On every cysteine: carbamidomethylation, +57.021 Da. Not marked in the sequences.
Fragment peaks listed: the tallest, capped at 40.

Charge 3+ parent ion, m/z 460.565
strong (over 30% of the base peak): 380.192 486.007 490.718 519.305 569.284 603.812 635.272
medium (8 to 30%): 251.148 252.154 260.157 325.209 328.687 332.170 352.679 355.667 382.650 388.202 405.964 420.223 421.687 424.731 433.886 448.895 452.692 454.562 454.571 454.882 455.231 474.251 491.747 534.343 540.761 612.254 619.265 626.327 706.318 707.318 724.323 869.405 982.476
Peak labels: 519.305 y4, 260.157 y4^2, 328.687 y5^2 +H, 569.284 y10^2, 724.323 b7, 635.272 b6-H2O, 706.318 b7-H2O, 490.718 b9-H2O^2, 603.812 b11-H2O^2, 454.562 p-H2O^3
Putative IDs:
1. ELGSHEAHHLLH (prob. 0.60)

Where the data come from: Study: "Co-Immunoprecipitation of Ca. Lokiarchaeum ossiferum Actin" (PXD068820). Biological source: Candidatus Lokiarchaeum ossiferum. Conditions of this sample: material: formaldehyde-crosslinked cell lysate; treatment: anti-Lokiactin antibody pull-down; extract: immunoprecipitation, on-bead digest. Proteolysis was carried out with trypsin. Instrument: timsTOF HT.